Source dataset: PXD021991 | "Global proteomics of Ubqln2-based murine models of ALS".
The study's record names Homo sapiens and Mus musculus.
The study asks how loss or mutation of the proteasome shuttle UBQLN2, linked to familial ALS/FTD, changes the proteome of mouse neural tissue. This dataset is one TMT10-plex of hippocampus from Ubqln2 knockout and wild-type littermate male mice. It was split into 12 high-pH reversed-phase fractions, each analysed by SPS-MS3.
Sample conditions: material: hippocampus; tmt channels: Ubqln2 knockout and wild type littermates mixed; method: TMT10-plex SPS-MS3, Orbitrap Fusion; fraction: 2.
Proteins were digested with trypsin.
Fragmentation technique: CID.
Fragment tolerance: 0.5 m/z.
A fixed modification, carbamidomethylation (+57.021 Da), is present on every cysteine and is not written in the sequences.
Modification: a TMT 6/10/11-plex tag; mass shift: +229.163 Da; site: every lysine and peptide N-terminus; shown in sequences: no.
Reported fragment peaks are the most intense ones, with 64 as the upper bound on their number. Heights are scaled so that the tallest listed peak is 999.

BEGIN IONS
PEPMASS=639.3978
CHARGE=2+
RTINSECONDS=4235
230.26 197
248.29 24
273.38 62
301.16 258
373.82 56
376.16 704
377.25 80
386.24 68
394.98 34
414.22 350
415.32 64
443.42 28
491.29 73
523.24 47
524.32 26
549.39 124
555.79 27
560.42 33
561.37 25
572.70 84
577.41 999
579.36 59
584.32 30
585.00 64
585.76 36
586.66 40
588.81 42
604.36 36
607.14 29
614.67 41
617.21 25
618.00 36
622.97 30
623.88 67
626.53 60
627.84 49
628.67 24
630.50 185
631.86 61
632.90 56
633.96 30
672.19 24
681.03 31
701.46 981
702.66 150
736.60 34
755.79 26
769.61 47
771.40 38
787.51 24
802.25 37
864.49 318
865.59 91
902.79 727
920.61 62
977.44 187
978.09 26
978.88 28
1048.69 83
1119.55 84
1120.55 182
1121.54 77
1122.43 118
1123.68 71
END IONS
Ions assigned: 376.16: y1 | 491.29: y2 | 604.36: y3 | 701.46: y4 | 864.49: y5 | 977.44: y6 | 301.16: b1 | 414.22: b2 | 577.41: b3 | 787.51: b5 | 902.79: b6 | 769.61: b5-18 | 386.24: a2 | 549.39: a3 | 630.50: precursor-18^2 | 377.25: y1+i | 415.32: b2+i | 702.66: y4+i | 865.59: y5+i
Suggested sequence: ALYPLDK
P(correct): 98%
Modifications: only the fixed ones; Calculated mass: 1276.7797 Da; Share of listed intensity explained: 70%; Bonds covered: 6 of 6; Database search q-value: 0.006; Residues the ladder does not order: none